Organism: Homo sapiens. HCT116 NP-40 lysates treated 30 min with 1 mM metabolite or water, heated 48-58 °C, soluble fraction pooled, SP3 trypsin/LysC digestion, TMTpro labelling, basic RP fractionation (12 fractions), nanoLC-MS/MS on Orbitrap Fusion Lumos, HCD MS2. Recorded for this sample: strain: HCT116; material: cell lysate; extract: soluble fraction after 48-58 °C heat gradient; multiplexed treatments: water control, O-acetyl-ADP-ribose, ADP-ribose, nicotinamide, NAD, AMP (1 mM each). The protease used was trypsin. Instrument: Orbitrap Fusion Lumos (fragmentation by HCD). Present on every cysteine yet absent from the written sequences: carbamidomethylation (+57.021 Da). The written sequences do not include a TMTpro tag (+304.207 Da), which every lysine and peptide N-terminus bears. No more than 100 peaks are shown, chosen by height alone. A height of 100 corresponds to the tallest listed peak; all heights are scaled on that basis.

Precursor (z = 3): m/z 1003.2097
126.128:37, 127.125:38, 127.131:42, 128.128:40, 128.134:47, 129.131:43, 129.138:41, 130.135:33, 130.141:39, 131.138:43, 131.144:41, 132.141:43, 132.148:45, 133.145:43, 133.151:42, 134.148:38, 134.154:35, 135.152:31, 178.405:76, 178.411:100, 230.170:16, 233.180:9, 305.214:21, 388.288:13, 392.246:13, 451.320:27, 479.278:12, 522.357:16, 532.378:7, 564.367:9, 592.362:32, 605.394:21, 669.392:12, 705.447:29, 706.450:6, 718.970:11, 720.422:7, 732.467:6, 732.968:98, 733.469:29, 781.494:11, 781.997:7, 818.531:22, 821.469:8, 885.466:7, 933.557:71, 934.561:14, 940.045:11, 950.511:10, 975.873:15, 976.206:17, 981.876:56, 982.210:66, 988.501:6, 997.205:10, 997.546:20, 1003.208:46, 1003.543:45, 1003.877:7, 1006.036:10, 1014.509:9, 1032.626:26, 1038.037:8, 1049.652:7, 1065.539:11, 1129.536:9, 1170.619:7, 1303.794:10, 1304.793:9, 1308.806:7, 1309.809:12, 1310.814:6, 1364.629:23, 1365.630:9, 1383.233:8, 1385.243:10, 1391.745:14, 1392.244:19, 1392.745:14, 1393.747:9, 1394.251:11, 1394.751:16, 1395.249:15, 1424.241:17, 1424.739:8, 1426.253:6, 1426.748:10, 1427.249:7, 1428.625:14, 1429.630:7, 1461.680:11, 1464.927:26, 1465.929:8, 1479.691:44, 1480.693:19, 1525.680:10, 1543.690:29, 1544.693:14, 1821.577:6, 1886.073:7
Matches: {"SSILLDVKPW[Oxidation]DDETDM[Oxidation]AK": "very likely"}
PTMs: oxidation on W10 and oxidation on M16
Calculated monoisotopic mass: 3006.6041 Da
Error: +1.0 ppm
Bond coverage: 15 of 17
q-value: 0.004
Precursor neutral mass: 3006.607 Da
Residues the ladder does not order: W10-D11, T14-D15
Fragment matches:
* 126.128 = tag reporter
* 127.125 = tag reporter
* 127.131 = tag reporter
* 128.128 = tag reporter
* 128.134 = tag reporter
* 129.131 = tag reporter
* 129.138 = tag reporter
* 130.135 = tag reporter
* 130.141 = tag reporter
* 131.138 = tag reporter
* 131.144 = tag reporter
* 132.141 = tag reporter
* 132.148 = tag reporter
* 133.145 = tag reporter
* 133.151 = tag reporter
* 134.148 = tag reporter
* 134.154 = tag reporter
* 135.152 = tag reporter
* 305.214 = intact tag
* 392.246 = b1
* 451.320 = y1
* 479.278 = b2
* 522.357 = y2
* 532.378 = internal-VK
* 564.367 = a3
* 592.362 = b3
* 605.394 = y3-CH4SO
* 669.392 = y3
* 705.447 = b4
* 706.450 = b4 isotope
* 720.422 = y4-CH4SO
* 732.968 = b8 2+
* 733.469 = b8 2+ isotope
* 781.494 = b9 2+
* 781.997 = b9 2+ isotope
* 818.531 = b5
* 821.469 = y5-CH4SO
* 885.466 = y5
* 933.557 = b6
* 934.561 = b6 isotope
* 940.045 = b11 2+
* 950.511 = y6-CH4SO
* 981.876 = parent-CH4SO 3+
* 982.210 = parent-CH4SO 3+ isotope
* 988.501 = y11 2+
* 997.205 = parent-H2O 3+
* 997.546 = parent-H2O 3+ isotope
* 1003.208 = parent 3+
* 1003.543 = parent 3+ isotope
* 1003.877 = parent 3+ 2nd isotope
* 1006.036 = y12-CH4SO 2+
* 1014.509 = y6
* 1032.626 = b7
* 1038.037 = y12 2+
* 1065.539 = y7-CH4SO
* 1129.536 = y7
* 1428.625 = y9-H2O
* 1429.630 = y9-H2O isotope
* 1464.927 = b8
* 1465.929 = b8 isotope
* 1479.691 = y10-CH4SO
* 1480.693 = y10-CH4SO isotope
* 1525.680 = y10-H2O
* 1543.690 = y10
* 1544.693 = y10 isotope